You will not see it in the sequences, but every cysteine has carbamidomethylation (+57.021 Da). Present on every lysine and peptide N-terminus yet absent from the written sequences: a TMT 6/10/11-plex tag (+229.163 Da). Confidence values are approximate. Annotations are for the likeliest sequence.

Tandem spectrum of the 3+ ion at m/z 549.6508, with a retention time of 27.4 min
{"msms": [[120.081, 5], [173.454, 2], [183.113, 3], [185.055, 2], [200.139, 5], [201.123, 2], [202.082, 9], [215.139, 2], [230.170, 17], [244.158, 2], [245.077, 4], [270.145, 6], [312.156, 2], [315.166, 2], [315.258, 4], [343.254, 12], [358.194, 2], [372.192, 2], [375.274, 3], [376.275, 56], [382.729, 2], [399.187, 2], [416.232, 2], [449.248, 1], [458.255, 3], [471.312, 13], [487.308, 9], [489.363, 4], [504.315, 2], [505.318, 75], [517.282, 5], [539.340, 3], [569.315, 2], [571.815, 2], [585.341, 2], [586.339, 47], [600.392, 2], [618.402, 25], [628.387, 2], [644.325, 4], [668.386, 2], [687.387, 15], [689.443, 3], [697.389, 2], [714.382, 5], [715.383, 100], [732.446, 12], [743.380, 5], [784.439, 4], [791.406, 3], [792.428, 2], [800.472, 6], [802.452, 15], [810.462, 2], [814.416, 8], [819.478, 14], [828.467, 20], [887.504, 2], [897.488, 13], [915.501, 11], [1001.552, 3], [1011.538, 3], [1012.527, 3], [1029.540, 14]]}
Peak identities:
ion	m/z
int IS-H2O	183.113
int IS	201.123
int SN	202.082
whole tag	230.170
y2-H2O++	244.158
int DE	245.077
int ISN	315.166
a1	315.258
b1	343.254
y1	376.275
b2	471.312
y2-H2O	487.308
y2	505.318
b3-NH3	569.315
b3	586.339
y3-H2O	600.392
y3	618.402
a4	687.387
b4	715.383
y4	732.446
a5	800.472
y5-NH3	802.452
b5-H2O	810.462
y5	819.478
b5	828.467
a6	887.504
b6-H2O	897.488
b6	915.501
a7	1001.552
b7-H2O	1011.538
b7	1029.540
Shortlist:
1. IQDEISNLEK 0.99
Theoretical neutral mass: 1645.9292 Da | Error: +0.8 ppm | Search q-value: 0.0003

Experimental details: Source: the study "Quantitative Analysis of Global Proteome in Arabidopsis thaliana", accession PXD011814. Sampled organism(s): Arabidopsis thaliana. Sample details: material: seedling. Proteolysis: trypsin. The peptide ions were fragmented by HCD; the mass spectrometer was Q Exactive.